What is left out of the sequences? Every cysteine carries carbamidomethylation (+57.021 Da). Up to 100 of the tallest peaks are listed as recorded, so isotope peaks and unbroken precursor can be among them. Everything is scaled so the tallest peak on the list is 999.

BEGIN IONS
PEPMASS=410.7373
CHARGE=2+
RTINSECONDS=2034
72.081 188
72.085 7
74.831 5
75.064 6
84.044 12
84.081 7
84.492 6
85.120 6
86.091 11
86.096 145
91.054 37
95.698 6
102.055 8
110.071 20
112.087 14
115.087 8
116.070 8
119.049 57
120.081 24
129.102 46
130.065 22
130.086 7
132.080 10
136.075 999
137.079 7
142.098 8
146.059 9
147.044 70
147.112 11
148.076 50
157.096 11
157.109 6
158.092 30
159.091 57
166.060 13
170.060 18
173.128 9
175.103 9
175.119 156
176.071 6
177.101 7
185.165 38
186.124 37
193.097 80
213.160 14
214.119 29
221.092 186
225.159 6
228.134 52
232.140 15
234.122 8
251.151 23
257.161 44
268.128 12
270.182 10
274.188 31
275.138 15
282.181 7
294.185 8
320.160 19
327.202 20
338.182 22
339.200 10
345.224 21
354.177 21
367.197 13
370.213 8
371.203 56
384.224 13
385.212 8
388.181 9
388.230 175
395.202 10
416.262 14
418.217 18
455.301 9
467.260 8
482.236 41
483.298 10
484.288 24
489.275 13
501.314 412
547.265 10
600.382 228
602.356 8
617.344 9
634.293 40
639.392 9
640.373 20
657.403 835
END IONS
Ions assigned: 136.075 imm(Y), 657.403 y_6, 501.314 y_4, 600.382 y_5, 72.081 imm(V), 221.092 b_2, 388.230 y_3, 175.119 y_1, 86.096 imm(L/I), 193.097 a_2, 371.203 y_3-NH3, 228.134 int(IN), 129.102 int(GV-CO), 257.161 y_2-NH3, 185.165 int(VI-CO), 186.124 int(NV-CO), 274.188 y_2, 158.092 y_1-NH3, 214.119 int(NV), 484.288 y_4-NH3, 327.202 int(VIN), 640.373 y_6-NH3, 320.160 b_3, 112.087 imm(R-NH3), 213.160 int(VI), 384.224 int(GVIN), 157.096 int(GV), 270.182 int(GVI), 137.079 imm(Y) iso1, 157.109 y_1-H2O
Top candidate: YGVINVR
Assignment confidence: 99%
Monoisotopic mass: 819.4603 Da | Mass error: -0.3 ppm | From protein: DnaJ domain-containing protein (TGME49_232050, A0A125YZM0) | Position in protein: 341-347 | Protein's organism: Toxoplasma gondii | Residues the ladder does not order: none

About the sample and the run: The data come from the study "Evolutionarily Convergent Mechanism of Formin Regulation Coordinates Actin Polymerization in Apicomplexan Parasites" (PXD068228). The biological source of the sample is Toxoplasma gondii ME49. Sample conditions: strain: ME49; extract: in-gel tryptic digest. For digestion, trypsin was used. Mass spectrometer: Orbitrap Eclipse.